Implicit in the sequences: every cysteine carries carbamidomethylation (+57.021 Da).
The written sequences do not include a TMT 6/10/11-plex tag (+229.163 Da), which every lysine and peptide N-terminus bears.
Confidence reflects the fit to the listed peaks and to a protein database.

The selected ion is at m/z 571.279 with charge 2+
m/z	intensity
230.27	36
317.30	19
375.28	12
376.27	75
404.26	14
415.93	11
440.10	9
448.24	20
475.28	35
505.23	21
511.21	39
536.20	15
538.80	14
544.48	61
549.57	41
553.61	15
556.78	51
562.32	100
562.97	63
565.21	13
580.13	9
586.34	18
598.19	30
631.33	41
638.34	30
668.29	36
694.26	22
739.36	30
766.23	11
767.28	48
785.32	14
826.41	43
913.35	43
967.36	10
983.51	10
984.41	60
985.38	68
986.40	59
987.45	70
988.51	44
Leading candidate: GEYDMAAR (highly likely, 90%)
Modified residues: only the fixed ones
Monoisotopic mass: 1140.5436 Da
Share of listed intensity explained: 13%
Bond coverage: 3 of 7
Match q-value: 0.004
Protein match: Vacuolar protein sorting-associated protein 41 homolog (Vps41, Q5KU39)
Measured neutral mass: 1140.543 Da
Residues the ladder does not order: G1-D4
Matched peaks: 562.32 precursor-H2O^2 | 694.26 b4 | 448.24 y4 | 317.30 y3 | 967.36 b7

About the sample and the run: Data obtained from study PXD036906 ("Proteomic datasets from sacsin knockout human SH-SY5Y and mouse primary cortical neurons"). Origin (species): Mus musculus. The protein sample was treated with trypsin for digestion. Precursor fragmentation: CID. The fragment scans are low resolution (about ±0.5 m/z).